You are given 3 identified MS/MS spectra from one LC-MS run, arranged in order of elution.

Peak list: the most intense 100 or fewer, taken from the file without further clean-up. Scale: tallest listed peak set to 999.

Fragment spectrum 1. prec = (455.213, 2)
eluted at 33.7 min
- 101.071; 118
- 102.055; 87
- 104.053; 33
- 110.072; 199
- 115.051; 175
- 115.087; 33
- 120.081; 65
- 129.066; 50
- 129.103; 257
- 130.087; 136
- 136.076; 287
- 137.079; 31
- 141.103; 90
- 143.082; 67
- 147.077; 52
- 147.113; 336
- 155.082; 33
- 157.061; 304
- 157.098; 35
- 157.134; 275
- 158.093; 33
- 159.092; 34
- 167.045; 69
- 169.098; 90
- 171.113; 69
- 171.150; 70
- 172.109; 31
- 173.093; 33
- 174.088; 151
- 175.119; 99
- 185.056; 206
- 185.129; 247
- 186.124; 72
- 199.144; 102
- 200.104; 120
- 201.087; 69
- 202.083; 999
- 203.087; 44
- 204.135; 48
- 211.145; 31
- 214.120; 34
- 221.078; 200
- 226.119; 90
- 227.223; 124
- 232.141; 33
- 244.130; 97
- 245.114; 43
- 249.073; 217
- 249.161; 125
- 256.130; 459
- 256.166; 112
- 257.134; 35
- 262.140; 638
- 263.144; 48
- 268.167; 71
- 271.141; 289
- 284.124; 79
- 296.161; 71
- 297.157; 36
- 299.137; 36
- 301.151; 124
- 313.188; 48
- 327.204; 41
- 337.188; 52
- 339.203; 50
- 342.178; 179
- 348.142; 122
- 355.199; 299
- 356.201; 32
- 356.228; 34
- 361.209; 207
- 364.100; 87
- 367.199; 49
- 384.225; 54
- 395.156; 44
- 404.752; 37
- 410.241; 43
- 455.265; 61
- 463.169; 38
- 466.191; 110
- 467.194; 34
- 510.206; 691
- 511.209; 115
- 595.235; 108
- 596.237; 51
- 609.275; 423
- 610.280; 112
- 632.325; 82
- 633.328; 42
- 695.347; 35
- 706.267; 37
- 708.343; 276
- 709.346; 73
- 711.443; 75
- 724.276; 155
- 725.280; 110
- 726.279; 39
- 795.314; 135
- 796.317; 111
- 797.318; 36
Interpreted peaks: {"147.113": "y1", "262.140": "y2", "361.209": "y3", "510.206": "y4", "609.275": "y5", "708.343": "y6", "202.083": "b2", "301.151": "b3", "129.103": "y1-H2O", "130.087": "y1-NH3", "244.130": "y2-H2O", "245.114": "y2-NH3", "185.056": "b2-NH3", "284.124": "b3-NH3", "174.088": "a2", "313.188": "internal NVV", "348.142": "internal VVC[+45.9877]", "364.100": "internal C[+45.9877]VD", "463.169": "internal VC[+45.9877]VD", "203.087": "b2 isotope", "263.144": "y2 isotope", "511.209": "y4 isotope", "610.280": "y5 isotope", "709.346": "y6 isotope"}
Possible peptides: {"SNVVC[+45.9877]VDK": "90%"}

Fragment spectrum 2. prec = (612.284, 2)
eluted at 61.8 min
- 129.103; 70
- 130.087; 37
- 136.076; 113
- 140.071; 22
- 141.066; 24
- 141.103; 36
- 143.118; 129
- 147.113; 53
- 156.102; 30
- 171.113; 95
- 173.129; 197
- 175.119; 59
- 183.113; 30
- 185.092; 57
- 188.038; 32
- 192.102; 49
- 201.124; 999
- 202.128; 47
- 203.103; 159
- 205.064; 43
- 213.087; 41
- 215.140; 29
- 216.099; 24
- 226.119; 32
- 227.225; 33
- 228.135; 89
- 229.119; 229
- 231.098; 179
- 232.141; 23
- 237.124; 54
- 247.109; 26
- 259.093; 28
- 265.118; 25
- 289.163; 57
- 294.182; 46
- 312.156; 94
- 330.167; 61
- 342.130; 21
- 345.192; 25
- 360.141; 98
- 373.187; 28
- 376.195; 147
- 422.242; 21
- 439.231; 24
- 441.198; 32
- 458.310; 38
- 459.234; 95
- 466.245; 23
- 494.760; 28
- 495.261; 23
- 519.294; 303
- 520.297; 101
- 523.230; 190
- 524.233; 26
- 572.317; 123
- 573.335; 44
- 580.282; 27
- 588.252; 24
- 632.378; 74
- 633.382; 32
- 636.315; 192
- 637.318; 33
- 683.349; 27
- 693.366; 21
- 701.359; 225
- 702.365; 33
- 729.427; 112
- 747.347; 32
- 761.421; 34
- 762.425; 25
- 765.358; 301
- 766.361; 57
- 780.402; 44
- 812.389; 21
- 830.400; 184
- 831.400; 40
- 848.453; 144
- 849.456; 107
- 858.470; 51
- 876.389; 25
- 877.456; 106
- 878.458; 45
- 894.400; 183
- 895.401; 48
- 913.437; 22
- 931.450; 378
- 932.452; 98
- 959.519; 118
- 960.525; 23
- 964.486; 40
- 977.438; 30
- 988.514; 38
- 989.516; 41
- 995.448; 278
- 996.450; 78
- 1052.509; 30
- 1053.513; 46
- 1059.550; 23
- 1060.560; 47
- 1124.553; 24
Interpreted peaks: {"175.119": "y1", "232.141": "y2", "289.163": "y3", "376.195": "y4", "523.230": "y5", "636.315": "y6", "765.358": "y7", "894.400": "y8", "995.448": "y9", "229.119": "b2", "330.167": "b3", "588.252": "b5", "459.234": "y5-CH4SO", "572.317": "y6-CH4SO", "701.359": "y7-CH4SO", "747.347": "y7-H2O", "830.400": "y8-CH4SO", "876.389": "y8-H2O", "931.450": "y9-CH4SO", "977.438": "y9-H2O", "312.156": "b3-H2O", "441.198": "b4-H2O", "201.124": "a2", "580.282": "prec-CH4SO++", "342.130": "internal TEE-H2O", "360.141": "internal TEE", "202.128": "a2 isotope", "524.233": "y5 isotope", "637.318": "y6 isotope", "702.365": "y7-CH4SO isotope", "766.361": "y7 isotope", "831.400": "y8-CH4SO isotope", "895.401": "y8 isotope", "932.452": "y9-CH4SO isotope", "996.450": "y9 isotope"}
Possible peptides: {"DITEEIM(ox)SGGR": "99%"}
Likely co-fragmented peptide: VAGM(ox)SELPGAFK, 2+, precursor 611.81. Ions: y1 147.113, b2 171.113, b3 228.135, y2 294.182, y4 422.242, y5 519.294, y6 632.378, y7 761.421, y8 848.453, y10 1052.509

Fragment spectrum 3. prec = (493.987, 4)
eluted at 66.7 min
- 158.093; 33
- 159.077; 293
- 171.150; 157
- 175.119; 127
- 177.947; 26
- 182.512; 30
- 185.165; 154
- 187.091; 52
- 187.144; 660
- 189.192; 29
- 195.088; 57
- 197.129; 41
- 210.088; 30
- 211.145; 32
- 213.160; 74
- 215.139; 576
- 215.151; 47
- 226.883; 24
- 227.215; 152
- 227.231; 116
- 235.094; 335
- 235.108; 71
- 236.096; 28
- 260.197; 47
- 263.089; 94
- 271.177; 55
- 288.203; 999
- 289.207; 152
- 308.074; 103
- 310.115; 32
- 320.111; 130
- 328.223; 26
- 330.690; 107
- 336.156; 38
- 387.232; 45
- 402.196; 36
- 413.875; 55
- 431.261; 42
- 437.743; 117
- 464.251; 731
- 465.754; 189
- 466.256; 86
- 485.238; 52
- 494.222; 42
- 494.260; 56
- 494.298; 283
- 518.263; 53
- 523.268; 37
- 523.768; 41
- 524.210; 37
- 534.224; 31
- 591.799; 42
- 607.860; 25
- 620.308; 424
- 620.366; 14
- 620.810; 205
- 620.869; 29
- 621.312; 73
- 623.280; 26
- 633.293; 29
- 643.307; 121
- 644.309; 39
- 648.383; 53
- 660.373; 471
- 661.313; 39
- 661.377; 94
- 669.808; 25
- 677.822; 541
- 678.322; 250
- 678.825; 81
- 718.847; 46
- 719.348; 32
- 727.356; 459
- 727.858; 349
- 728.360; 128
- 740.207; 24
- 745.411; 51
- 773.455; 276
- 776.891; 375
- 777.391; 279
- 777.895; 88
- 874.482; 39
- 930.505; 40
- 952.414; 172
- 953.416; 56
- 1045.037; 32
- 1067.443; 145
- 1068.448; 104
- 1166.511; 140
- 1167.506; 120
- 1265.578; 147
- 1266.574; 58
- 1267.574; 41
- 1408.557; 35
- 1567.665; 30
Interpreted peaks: {"175.119": "y1", "288.203": "y2", "661.313": "y5", "930.505": "y7", "465.754": "y7++", "523.268": "y8++", "591.799": "y9++", "620.308": "y10++", "413.875": "y10+++", "677.822": "y11++", "727.356": "y12++", "485.238": "y12+++", "776.891": "y13++", "518.263": "y13+++", "159.077": "b2", "308.074": "b3", "158.093": "y1-NH3", "271.177": "y2-NH3", "643.307": "y5-H2O", "718.847": "y12-NH3++", "185.165": "internal IV-CO", "195.088": "internal GH", "213.160": "internal IV", "235.094": "internal C[+45.9877]I-CO", "263.089": "internal C[+45.9877]I", "310.115": "internal DGH", "320.111": "internal GC[+45.9877]I", "236.096": "internal C[+45.9877]I-CO isotope", "289.207": "y2 isotope", "466.256": "y7++ isotope", "523.768": "y8++ isotope", "620.810": "y10++ isotope", "621.312": "y10++ 2nd isotope", "644.309": "y5-H2O isotope", "678.322": "y11++ isotope", "678.825": "y11++ 2nd isotope", "719.348": "y12-NH3++ isotope", "727.858": "y12++ isotope", "728.360": "y12++ 2nd isotope", "777.391": "y13++ isotope", "777.895": "y13++ 2nd isotope"}
Possible peptides: {"TGC[+45.9877]IVVDGHDLREEDLR": "90%"}

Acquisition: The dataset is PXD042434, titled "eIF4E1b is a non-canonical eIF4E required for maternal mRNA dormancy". Sample from Danio rerio. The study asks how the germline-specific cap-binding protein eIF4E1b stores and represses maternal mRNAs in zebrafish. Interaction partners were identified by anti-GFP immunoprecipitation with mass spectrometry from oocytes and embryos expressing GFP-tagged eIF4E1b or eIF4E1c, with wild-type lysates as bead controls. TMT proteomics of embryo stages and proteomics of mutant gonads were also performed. Anti-GFP agarose immunoprecipitation from oocyte or embryo lysates, on-bead tryptic digestion; nanoLC (PepMap C18, 120 min gradient) on Orbitrap Exploris 480 or Orbitrap Eclipse with FAIMS, data-dependent acquisition. The digest was prepared with trypsin. Fragmentation used: HCD.